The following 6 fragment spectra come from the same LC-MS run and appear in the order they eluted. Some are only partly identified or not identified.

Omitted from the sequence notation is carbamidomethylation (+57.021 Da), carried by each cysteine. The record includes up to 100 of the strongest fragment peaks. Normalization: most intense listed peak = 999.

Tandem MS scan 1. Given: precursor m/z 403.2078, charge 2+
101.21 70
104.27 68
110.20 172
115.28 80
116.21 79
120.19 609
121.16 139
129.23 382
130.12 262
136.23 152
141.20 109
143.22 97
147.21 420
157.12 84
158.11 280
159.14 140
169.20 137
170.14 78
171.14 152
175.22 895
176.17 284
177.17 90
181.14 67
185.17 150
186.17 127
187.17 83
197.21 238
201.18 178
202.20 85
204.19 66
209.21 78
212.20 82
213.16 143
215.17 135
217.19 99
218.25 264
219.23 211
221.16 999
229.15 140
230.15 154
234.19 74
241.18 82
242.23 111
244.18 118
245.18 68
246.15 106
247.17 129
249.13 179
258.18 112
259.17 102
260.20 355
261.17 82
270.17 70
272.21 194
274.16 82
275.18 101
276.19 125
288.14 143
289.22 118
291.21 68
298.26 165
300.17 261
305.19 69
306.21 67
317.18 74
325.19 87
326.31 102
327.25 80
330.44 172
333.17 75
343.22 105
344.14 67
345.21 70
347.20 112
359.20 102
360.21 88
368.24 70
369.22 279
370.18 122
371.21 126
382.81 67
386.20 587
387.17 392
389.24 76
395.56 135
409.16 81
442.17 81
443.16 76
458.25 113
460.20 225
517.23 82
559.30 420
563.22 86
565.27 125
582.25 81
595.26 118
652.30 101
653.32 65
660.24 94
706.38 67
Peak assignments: none
Rank 1: none found

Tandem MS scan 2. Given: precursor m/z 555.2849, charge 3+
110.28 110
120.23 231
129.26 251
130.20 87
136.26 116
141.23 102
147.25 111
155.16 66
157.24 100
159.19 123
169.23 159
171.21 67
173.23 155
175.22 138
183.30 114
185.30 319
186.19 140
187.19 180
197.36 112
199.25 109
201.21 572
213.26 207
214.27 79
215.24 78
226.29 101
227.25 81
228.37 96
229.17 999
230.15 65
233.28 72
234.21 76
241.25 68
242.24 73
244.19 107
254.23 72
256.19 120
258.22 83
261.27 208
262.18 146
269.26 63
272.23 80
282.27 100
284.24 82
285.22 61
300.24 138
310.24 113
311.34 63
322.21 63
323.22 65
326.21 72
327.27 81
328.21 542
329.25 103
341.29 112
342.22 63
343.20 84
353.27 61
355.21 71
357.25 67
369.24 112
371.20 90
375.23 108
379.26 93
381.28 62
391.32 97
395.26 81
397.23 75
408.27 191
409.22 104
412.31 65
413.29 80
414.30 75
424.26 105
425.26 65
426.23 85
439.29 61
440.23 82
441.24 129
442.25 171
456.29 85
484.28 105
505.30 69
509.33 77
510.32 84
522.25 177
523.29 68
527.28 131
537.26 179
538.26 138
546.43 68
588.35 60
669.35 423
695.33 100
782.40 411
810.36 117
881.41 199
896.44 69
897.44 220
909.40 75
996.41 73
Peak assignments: none
Rank 1: unassigned

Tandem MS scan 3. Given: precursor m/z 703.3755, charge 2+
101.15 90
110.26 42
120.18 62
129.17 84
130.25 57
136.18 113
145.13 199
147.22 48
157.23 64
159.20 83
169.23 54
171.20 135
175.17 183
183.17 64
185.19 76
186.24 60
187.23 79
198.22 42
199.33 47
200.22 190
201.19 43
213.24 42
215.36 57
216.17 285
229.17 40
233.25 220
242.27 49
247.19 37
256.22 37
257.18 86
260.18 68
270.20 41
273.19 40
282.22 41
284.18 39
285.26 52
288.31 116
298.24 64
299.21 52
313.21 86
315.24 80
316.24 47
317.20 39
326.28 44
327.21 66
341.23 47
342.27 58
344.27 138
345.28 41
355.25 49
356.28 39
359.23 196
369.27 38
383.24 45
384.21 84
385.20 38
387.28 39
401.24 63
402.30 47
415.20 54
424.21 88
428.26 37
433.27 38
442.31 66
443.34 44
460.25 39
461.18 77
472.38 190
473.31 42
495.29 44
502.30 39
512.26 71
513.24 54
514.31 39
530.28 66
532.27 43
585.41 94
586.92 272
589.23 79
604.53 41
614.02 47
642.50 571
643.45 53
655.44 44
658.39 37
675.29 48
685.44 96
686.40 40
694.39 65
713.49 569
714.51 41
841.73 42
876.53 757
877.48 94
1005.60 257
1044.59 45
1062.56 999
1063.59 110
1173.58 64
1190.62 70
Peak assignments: 175.17 -> y1 | 359.23 -> y3 | 1062.56 -> y9 | 1190.62 -> y10 | 216.17 -> b2 | 344.27 -> b3 | 472.38 -> b4 | 157.23 -> y1-H2O | 229.17 -> y2-NH3 | 341.23 -> y3-H2O | 342.27 -> y3-NH3 | 1044.59 -> y9-H2O | 586.92 -> y10-H2O^2 | 198.22 -> b2-H2O | 326.28 -> b3-H2O | 327.21 -> b3-NH3 | 585.41 -> b5-H2O | 473.31 -> b4 M+1 | 1063.59 -> y9 M+1
Rank 1: SQKKMSLDELAR
Certainty: 0.55

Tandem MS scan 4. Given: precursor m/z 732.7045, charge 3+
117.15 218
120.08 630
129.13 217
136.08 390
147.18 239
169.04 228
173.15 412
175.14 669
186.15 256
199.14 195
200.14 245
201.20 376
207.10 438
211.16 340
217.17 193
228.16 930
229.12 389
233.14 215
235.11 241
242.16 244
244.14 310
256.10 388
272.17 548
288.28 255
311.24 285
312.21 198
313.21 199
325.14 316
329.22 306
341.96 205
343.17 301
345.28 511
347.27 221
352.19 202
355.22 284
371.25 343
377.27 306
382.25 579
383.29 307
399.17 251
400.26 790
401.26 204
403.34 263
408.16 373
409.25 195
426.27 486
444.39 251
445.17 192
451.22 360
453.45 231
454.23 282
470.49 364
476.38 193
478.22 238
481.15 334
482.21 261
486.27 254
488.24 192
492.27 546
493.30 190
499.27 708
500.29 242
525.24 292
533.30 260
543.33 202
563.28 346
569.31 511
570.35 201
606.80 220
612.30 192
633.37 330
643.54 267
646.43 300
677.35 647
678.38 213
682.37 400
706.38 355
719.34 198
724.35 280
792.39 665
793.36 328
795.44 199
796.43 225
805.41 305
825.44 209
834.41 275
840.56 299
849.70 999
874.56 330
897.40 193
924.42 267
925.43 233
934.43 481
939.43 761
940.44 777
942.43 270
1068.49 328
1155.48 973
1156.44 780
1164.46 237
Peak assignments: none
Rank 1: unidentified

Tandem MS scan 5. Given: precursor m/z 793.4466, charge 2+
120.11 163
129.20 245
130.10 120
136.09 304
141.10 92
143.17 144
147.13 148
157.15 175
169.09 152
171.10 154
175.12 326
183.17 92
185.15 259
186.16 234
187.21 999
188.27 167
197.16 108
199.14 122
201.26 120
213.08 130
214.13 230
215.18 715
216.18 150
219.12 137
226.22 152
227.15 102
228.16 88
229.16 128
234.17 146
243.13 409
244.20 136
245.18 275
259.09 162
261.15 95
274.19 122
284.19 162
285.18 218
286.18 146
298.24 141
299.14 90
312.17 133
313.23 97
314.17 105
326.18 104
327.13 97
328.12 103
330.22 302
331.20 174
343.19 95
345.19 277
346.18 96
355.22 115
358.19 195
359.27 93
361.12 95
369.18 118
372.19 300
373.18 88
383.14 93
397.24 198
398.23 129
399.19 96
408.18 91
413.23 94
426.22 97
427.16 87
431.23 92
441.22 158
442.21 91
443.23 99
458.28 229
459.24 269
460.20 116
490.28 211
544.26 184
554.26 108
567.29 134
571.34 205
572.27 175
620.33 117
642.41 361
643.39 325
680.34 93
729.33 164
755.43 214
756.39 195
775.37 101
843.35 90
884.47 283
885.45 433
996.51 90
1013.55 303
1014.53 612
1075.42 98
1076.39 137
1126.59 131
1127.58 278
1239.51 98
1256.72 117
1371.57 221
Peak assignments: none
Rank 1: unassigned

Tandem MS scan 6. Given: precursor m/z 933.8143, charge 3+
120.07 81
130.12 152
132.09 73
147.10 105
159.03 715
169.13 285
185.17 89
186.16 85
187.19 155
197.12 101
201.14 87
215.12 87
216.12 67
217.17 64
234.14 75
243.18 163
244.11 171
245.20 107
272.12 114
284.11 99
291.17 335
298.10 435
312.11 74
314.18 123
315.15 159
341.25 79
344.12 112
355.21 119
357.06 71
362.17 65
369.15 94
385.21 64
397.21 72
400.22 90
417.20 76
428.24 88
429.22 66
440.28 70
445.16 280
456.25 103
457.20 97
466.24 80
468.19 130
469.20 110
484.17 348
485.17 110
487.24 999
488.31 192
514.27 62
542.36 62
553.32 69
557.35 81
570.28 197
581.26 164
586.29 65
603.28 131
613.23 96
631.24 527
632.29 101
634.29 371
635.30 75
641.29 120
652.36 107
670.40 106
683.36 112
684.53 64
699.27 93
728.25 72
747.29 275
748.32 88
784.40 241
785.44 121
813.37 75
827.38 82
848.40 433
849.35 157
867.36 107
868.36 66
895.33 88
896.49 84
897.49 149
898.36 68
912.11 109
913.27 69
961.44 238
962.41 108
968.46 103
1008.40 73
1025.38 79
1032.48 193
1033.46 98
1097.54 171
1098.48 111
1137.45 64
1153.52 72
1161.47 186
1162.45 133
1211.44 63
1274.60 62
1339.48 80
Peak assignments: none
Rank 1: not identified

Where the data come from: Organism(s): Salmonella phage SPN3US. Sample conditions: material: cells; medium: M9CA medium with glucose. The enzyme used for digestion was trypsin. The instrument used was Orbitrap Fusion Lumos. Low-resolution MS/MS; allow 0.5 m/z on fragment masses.